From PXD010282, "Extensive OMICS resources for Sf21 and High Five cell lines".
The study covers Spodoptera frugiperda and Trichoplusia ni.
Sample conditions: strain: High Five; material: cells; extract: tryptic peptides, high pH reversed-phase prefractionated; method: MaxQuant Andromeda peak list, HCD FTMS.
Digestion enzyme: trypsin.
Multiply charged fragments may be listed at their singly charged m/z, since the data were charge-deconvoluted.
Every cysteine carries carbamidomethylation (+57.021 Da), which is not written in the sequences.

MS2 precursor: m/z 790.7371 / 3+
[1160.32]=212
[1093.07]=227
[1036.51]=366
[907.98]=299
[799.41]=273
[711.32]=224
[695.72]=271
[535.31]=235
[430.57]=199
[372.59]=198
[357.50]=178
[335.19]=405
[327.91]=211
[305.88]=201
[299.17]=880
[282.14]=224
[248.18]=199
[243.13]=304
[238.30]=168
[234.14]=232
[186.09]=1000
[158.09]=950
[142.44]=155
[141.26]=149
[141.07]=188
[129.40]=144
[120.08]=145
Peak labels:
* 186.09 = b2
* 158.09 = a2
* 299.17 = b3
* 335.19 = y3
* 1036.51 = y18++
* 243.13 = int(LE)
* 907.98 = y16++
* 799.41 = y14-NH3++
* 535.31 = y5
* 234.14 = y2
* 1093.07 = y19++
* 282.14 = b3-NH3
Best hit: NALEQSLQDMHDVLLQSITSK
Conf.: 0.90
Modified residues: none | Chemical formula: C100H168N28O36S | Error: -0.1 ppm | Intensity explained: 65% | Cleavages seen: 6 of 20 | Protein: Carnitine O-acetyltransferase (LOC113501564, A0A7E5WDR2) | Measured neutral mass: 2369.189 Da | Order taken from the database: N1-A2, E4-Q5, S6-Q16, S17-I18, S20-K21